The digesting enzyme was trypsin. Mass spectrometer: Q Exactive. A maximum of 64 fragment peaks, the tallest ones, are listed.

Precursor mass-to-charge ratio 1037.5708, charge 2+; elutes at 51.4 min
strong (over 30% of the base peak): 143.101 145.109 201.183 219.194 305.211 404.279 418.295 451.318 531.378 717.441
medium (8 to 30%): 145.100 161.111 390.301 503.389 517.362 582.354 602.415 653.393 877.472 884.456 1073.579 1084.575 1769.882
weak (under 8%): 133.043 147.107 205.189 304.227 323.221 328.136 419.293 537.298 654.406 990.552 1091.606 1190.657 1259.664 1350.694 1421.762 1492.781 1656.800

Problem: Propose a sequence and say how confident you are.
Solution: {"[iTRAQ8plex]-LLADC[Carbamidomethyl]ITVC[Carbamidomethyl]AAMK[iTRAQ8plex]": "secure, 99%"}

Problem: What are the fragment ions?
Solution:
133.043  imm. C(cam)
305.211  tag ion
390.301  a1+
418.295  b1+
451.318  y1+
503.389  a2+
531.378  b2+
582.354  y2+
602.415  b3+
653.393  y3+
717.441  b4+
877.472  b5+
884.456  y5+
990.552  b6+
1073.579  b7-H2O+
1084.575  y7+
1091.606  b7+
1190.657  b8+
1350.694  b9+
1421.762  b10+
1492.781  b11+

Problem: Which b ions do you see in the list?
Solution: b1, b2, b3, b4, b5, b6, b7, b8, b9, b10 and b11.